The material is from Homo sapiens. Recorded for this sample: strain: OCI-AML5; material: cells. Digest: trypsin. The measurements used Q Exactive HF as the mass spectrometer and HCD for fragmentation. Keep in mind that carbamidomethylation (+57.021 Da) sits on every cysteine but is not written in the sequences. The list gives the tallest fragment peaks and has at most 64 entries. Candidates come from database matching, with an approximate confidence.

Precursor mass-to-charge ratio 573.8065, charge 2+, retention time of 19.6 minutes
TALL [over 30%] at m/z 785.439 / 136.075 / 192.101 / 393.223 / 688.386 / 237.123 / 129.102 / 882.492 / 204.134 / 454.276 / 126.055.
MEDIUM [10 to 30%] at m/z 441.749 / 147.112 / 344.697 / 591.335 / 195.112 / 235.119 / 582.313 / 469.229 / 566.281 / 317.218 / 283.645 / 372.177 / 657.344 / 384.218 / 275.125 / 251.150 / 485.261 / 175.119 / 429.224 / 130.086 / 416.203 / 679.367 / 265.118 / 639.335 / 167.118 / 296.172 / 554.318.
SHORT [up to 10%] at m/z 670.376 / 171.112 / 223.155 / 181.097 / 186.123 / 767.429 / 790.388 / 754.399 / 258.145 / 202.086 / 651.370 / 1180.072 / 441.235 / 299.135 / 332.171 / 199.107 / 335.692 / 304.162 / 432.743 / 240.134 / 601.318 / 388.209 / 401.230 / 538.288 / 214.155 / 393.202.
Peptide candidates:
1. YTPPPHHIGK, probability 0.99
Mods: none | Elemental formula: C54H79N15O13 | Error: +0.2 ppm | Intensity explained: 76% | Bond coverage: 8 of 9 | Protein match: NADH dehydrogenase [ubiquinone] iron-sulfur protein 5 (NDUFS5, O43920) | Protein positions: 92-101 | Order taken from the database: Y1-T2
Fragment annotation:
  147.11 y1
  204.13 y2
  317.22 y3
  454.28 y4
  591.34 y5
  296.17 y5^2+
  688.39 y6
  344.70 y6^2+
  785.44 y7
  393.22 y7^2+
  882.49 y8
  441.75 y8^2+
  265.12 b2
  129.10 y1-18
  130.09 y1-17
  186.12 y2-18
  237.12 a2
  167.12 PP-28 internal
  171.11 IG internal
  181.10 TP-18 internal
  195.11 PP internal
  199.11 TP internal
  223.16 HI-28 internal
  235.12 PH internal
  251.15 HI internal
  275.13 HH internal
  332.17 PPH internal
  372.18 PHH internal
  388.21 HHI internal
  429.22 PPPH internal
  469.23 PPHH internal
  485.26 PHHI internal
  566.28 PPPHH internal
  582.31 PPHHI internal
  639.34 PPHHIG internal
  679.37 PPPHHI internal
  136.08 immonium Y